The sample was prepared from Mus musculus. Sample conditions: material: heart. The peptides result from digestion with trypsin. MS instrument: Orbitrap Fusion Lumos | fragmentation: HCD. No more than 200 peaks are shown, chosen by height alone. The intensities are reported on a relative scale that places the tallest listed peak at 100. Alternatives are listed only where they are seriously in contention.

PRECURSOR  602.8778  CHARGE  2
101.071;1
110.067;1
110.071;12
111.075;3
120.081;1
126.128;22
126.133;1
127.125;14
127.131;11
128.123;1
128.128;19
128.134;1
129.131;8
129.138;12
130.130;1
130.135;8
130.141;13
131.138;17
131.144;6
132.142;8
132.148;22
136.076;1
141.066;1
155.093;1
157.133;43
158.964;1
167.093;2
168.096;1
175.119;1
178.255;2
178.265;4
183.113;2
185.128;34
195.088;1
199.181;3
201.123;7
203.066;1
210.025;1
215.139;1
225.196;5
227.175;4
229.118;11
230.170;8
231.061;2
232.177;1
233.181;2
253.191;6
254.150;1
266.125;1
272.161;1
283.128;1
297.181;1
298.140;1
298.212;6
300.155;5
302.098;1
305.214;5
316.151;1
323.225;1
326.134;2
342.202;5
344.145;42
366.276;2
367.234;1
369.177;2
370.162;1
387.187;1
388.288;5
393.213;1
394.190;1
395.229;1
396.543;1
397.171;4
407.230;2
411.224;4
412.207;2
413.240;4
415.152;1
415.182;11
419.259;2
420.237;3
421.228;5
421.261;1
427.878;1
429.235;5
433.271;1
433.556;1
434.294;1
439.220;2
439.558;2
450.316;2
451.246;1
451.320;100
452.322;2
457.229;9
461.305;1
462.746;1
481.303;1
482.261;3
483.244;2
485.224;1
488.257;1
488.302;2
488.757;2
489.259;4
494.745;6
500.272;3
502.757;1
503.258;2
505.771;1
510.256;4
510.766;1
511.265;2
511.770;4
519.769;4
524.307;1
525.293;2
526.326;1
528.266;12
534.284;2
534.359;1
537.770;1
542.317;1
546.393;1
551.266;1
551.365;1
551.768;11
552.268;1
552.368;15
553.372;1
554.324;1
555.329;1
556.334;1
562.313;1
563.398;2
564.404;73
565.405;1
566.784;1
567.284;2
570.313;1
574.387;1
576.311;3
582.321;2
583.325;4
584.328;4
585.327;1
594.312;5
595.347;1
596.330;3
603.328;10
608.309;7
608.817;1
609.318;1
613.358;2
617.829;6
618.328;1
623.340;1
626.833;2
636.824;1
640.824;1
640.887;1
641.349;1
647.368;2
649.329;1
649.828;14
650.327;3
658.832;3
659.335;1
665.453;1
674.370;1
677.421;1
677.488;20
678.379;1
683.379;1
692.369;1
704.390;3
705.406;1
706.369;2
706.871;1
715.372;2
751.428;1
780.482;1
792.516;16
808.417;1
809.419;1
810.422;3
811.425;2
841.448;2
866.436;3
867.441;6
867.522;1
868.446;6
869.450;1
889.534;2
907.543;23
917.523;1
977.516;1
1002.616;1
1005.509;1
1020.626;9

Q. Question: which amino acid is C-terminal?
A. Lysine, i.e. K.

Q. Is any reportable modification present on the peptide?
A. Yes; a TMTpro tag on K8.

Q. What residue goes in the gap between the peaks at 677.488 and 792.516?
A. Measured gap 115.028 versus residue mass 115.027: a match to aspartate (D).

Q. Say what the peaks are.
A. y1 451.320, y2 564.404, a2 157.133, LDD internal 344.145, b2 185.128, y5 907.543, reporter ion 126.128, reporter ion 132.148, y3 677.488, reporter ion 128.128, reporter ion 131.138, y4 792.516, reporter ion 127.125, reporter ion 130.141, reporter ion 129.138, b5 528.266, LD internal 229.118, reporter ion 127.131, y6 1020.626, ILDD internal 457.229, reporter ion 130.135, reporter ion 129.131, reporter ion 132.142, LD-28 internal 201.123, b3 298.212, reporter ion 131.144, intact tag 305.214, ILD internal 342.202, b4 413.240, b5-18 510.256, IL internal 227.175, IL-28 internal 199.181, a5 500.272, y5-18 889.534, DD internal 231.061, a6 613.358, y1 13C 452.322, b6 641.349, y6-18 1002.616, y1-17 434.294, y2-18 546.393, reporter ion 128.134, b4-18 395.229, y2 13C 565.405, DD-28 internal 203.066, reporter ion 128.123, reporter ion 126.133, reporter ion 130.130, b6-18 623.340

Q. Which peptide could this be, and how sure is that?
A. AILDDLLK[+304.2071]
Confidence: very high

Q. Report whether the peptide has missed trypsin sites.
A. None present.